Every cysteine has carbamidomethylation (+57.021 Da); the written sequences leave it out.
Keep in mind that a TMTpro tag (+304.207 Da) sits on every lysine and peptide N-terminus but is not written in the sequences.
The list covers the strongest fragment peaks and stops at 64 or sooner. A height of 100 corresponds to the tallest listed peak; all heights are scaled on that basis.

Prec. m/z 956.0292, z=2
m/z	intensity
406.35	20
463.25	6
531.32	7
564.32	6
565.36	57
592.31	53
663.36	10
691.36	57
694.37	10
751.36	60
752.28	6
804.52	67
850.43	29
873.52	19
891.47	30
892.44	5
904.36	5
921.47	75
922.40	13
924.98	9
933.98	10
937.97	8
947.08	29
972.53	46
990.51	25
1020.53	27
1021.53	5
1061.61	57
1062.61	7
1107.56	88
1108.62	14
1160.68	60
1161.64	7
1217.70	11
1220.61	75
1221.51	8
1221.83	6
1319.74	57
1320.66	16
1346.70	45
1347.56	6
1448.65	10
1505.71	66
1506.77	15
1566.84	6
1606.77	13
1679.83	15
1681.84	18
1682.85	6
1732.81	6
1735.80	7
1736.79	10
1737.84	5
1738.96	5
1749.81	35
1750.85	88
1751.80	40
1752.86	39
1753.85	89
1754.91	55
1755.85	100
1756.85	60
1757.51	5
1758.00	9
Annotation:
b1	406.35
b2	463.25
a3	564.32
y5	565.36
b3	592.31
a4	663.36
b4	691.36
y6	694.37
y7	751.36
y7 isotope	752.28
b5	804.52
y8	850.43
b6-H2O	873.52
b6	891.47
b6 isotope	892.44
y9-NH3	904.36
y9	921.47
y9 isotope	922.40
prec-H2O^2	947.08
b7-H2O	972.53
b7	990.51
y10	1020.53
y10 isotope	1021.53
b8	1061.61
b8 isotope	1062.61
y11	1107.56
y11 isotope	1108.62
b9	1160.68
b9 isotope	1161.64
b10	1217.70
y12	1220.61
y12 isotope	1221.51
y13	1319.74
y13 isotope	1320.66
b11	1346.70
b11 isotope	1347.56
y14	1448.65
y15	1505.71
y15 isotope	1506.77
b13	1566.84
b14	1679.83
b15	1736.79
b15 isotope	1737.84
Likeliest peptide: TGEVLSVAVGEGYLGR
Conf.: near certain, 99%
Close rivals: none
Monoisotopic mass: 1910.0434 Da
Error: +0.2 ppm
Explained intensity: 67%
Bond coverage: 14 of 15
From protein: ATP synthase subunit alpha (atpA, A0ABY3WLA3)
Location: 95-110
Protein's organism: Streptomyces formicae
Measured neutral mass: 1910.044 Da

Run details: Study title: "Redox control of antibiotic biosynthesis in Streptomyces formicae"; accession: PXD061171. Derived from Streptomyces formicae. Sample conditions: material: whole-cell biomass; medium: SFM agar; time: 5 days growth. Digest: trypsin. Data were collected with CID fragmentation on Orbitrap Eclipse. Fragment masses are of low resolution, good to about 0.5 m/z.